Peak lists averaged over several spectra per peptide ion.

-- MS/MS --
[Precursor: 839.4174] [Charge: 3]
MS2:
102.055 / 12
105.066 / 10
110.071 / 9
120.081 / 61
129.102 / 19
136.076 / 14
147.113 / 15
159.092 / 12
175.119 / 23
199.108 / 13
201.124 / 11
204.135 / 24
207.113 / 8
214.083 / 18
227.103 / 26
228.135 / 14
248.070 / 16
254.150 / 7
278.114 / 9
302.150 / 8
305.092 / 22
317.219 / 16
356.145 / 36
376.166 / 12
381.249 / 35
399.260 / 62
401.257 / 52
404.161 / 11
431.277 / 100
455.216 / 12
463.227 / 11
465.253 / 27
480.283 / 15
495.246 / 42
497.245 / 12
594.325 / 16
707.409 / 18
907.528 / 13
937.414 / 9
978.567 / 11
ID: SC(cam)GVSFLDAPEEVFATVLNYLGK
Match confidence: 0.99
Lower-ranked matches: nothing close
Mods: carbamidomethylation on C2
Elemental formula: C114H174N26O36S
Monoisotopic mass: 2515.2305 Da
Bonds covered: 12 of 22
Protein's organism: Escherichia coli
Ion assignments: y(1) = 147.113, y(2) = 204.135, y(3) = 317.219, y(4) = 480.283, y(5) = 594.325, y(6) = 707.409, y(8) = 907.528, y(9) = 978.567, b(2) = 248.070, b(3) = 305.092, b(4) = 404.161, b(9) = 937.414, y(1)-H2O = 129.102, a(4) = 376.166, internal-PEE = 356.145, internal-PEEV = 455.216, internal-SFLD = 463.227, imm. E = 102.055, imm. F = 120.081, imm. Y = 136.076

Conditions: Taxonomy: Escherichia coli. How were the ions fragmented? By HCD.